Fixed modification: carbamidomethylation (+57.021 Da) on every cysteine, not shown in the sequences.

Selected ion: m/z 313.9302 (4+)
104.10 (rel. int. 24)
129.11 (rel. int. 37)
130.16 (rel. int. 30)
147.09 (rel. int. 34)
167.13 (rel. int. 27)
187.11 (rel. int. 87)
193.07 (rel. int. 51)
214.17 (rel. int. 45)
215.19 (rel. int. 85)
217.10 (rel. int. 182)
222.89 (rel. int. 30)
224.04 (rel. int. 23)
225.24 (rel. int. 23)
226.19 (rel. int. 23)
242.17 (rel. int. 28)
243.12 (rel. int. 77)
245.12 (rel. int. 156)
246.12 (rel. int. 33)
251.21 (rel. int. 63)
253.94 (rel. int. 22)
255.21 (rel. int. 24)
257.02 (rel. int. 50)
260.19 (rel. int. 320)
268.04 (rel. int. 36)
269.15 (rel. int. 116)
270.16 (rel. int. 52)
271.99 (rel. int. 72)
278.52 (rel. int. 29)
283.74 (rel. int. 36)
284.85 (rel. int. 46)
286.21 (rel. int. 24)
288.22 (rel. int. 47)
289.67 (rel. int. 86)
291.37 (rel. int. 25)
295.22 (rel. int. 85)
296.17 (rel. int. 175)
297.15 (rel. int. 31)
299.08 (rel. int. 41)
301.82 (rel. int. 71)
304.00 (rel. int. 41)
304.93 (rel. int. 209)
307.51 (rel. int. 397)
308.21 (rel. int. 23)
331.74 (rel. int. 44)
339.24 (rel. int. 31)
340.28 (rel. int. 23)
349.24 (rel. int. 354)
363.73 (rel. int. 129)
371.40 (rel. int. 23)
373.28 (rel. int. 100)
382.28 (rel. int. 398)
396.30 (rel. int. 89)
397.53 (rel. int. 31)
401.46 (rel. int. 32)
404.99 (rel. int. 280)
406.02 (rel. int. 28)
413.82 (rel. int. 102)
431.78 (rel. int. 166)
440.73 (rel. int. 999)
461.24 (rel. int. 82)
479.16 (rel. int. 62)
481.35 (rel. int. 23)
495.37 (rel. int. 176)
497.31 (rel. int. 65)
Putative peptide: KMSEKEFIIK, 85% / none of these, 15%
Modified residues: none; Formula: C57H97N13O16S; Theoretical neutral mass: 1251.6897 Da; Precursor error: +1.6 ppm; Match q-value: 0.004; Observed mass: 1251.692 Da; Residues whose order the peaks leave open: K1-F7
Annotation: 147.09 y(1), 373.28 y(3), 187.11 y(3)^2, 440.73 b(7)^2, 431.78 b(7)-H2O^2, 260.19 y(2) or b(2), 104.10 M immonium

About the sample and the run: The sample was prepared from Staphylococcus aureus subsp. aureus str. Newman. Digestion enzyme: trypsin. Acquired with CID fragmentation. Low-resolution MS/MS; allow 0.5 m/z on fragment masses.